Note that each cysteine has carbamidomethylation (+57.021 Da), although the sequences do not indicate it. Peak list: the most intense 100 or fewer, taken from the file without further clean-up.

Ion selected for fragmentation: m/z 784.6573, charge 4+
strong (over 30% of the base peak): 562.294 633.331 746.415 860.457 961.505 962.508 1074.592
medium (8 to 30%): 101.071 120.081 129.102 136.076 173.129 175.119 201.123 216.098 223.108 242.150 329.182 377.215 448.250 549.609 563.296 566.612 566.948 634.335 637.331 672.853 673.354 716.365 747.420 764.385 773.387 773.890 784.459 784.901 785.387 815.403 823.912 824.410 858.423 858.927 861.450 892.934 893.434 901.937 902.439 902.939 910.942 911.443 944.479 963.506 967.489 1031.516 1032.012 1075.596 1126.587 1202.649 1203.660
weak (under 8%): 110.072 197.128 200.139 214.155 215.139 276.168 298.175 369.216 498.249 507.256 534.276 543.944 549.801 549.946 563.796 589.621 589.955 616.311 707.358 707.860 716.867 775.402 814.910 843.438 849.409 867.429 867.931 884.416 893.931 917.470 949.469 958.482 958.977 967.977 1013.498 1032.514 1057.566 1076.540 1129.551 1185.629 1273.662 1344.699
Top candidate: LDKFAAEHTIFASNTSSLQITNIANATTR
Match probability: 0.99
PTMs: none
Monoisotopic mass: 3134.5996 Da
Cleavages seen: 21 of 28
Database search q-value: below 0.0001
From protein: Hydroxyacyl-coenzyme A dehydrogenase, mitochondrial (Hadh, Q61425)
Location: 134-162
Observed mass: 3134.600 Da
Residues the ladder does not order: L1-E7, H8-T9
Peak identities: y1 175.119 | y2 276.168 | y3 377.215 | y4 448.250 | y5 562.294 | y6 633.331 | y7 746.415 | y8 860.457 | y9 961.505 | y10 1074.592 | y11 1202.649 | b7 775.402 | b9 1013.498 | b9(2+) 507.256 | b10 1126.587 | b11 1273.662 | b11(2+) 637.331 | b12 1344.699 | b12(2+) 672.853 | b13(2+) 716.365 | b14(2+) 773.387 | b15(2+) 823.912 | b15(3+) 549.609 | b16(2+) 867.429 | b17(2+) 910.942 | b18(2+) 967.489 | b19(2+) 1031.516 | y6-NH3 616.311 | y8-NH3 843.438 | y9-NH3 944.479 | y10-NH3 1057.566 | y11-NH3 1185.629 | b9-H2O(2+) 498.249 | b13-H2O(2+) 707.358 | b14-H2O(2+) 764.385 | b15-H2O(2+) 814.910 | b15-NH3(2+) 815.403 | b16-H2O(2+) 858.423 | b17-H2O(2+) 901.937 | b18-H2O(2+) 958.482 | a2 201.123 | internal TI-H2O 197.128 | internal LQ-CO 214.155 | internal TI 215.139 | internal NT 216.098 | internal LQ 242.150 | internal SLQ 329.182 | imm. Q 101.071 | imm. H 110.072 | imm. F 120.081 | b15(3+) 13C 549.946 | y5 13C 563.296 | y6 13C 634.335 | b12(2+) 13C 673.354 | b13-H2O(2+) 13C 707.860 | b13(2+) 13C 716.867 | y7 13C 747.420 | b14(2+) 13C 773.890 | b15(2+) 13C 824.410 | b16-H2O(2+) 13C 858.927 | b16(2+) 13C 867.931 | b17-H2O(2+) 13C 902.439 | b17-H2O(2+) 13C2 902.939 | b17(2+) 13C 911.443 | b18-H2O(2+) 13C 958.977 | y9 13C 962.508 | y9 13C2 963.506 | b19(2+) 13C 1032.012 | b19(2+) 13C2 1032.514 | y10 13C 1075.596 | y11 13C 1203.660

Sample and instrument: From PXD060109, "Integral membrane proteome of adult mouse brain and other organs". The sample originates from Mus musculus. Experimental condition: genotype: wild type; material: bladder; extract: integral membrane fraction (carbonate-extracted); time: adult. Proteins were digested with trypsin.